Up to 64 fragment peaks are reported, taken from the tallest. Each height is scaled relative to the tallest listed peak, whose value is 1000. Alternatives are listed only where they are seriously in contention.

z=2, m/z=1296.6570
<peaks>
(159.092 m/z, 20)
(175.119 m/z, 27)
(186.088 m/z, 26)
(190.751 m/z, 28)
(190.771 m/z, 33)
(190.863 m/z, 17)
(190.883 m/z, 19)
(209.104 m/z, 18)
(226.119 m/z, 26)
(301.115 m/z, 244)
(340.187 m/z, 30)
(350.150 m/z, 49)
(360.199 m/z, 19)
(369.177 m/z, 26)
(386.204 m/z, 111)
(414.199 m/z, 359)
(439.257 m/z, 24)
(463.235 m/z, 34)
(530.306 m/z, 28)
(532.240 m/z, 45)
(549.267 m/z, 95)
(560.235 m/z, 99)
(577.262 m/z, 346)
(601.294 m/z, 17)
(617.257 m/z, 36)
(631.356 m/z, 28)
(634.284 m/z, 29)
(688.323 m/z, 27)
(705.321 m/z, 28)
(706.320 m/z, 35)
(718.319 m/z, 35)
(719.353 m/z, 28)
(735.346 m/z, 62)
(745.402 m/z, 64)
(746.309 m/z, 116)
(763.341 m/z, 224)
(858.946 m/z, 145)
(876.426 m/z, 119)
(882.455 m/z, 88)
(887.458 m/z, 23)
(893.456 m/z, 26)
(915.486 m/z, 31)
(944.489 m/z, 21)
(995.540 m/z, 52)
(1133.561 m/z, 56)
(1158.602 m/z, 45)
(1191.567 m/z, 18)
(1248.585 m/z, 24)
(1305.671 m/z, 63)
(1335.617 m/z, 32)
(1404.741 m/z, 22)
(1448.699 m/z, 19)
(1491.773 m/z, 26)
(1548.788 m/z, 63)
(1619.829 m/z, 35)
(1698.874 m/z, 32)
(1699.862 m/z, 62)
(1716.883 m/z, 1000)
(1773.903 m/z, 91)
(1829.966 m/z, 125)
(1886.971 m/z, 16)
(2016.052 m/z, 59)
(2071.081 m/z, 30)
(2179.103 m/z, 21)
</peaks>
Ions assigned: 175.119 is y1, 360.199 is y3, 530.306 is y5, 631.356 is y6, 745.402 is y7, 882.455 is y8, 995.540 is y9, 1158.602 is y10, 1305.671 is y11, 1404.741 is y12, 1491.773 is y13, 1548.788 is y14, 1619.829 is y15, 1716.883 is y16, 858.946 is y16++, 1829.966 is y17, 915.486 is y17++, 2016.052 is y18, 2179.103 is y19, 186.088 is b2, 301.115 is b3, 414.199 is b4, 577.262 is b5, 763.341 is b6, 876.426 is b7, 1698.874 is y16-H2O, 1699.862 is y16-NH3, 386.204 is a4, 549.267 is a5, 735.346 is a6, 226.119 is int. PAG, 350.150 is int. YW, 463.235 is int. IYW, 159.092 is W immonium
Candidate: (cam)-AGDIYWIPAGSVFYLHNTGLGQR
Chance of being right: 75%
Close rivals: none of these (prob. 25%)
Neutral mass: 2591.299 Da

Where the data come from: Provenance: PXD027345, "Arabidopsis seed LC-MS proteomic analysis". The biological source of the sample is Arabidopsis thaliana. The study follows total protein levels in Arabidopsis seeds at five physiological stages of germination: dry seed and 6, 26, 48 and 72 hours after imbibition, each in three biological replicates. The proteome was compared with total and polysome-associated mRNA from the same extracts to test whether changes in polysome association precede changes in protein abundance. Conditions of this sample: strain: Columbia-0; material: germinating seeds; genotype: wild type; extract: total protein, chloroform/methanol precipitation, tryptic digest. Enzymatic digestion was performed using trypsin. Instrument used: Q Exactive HF. Fragmentation used: HCD.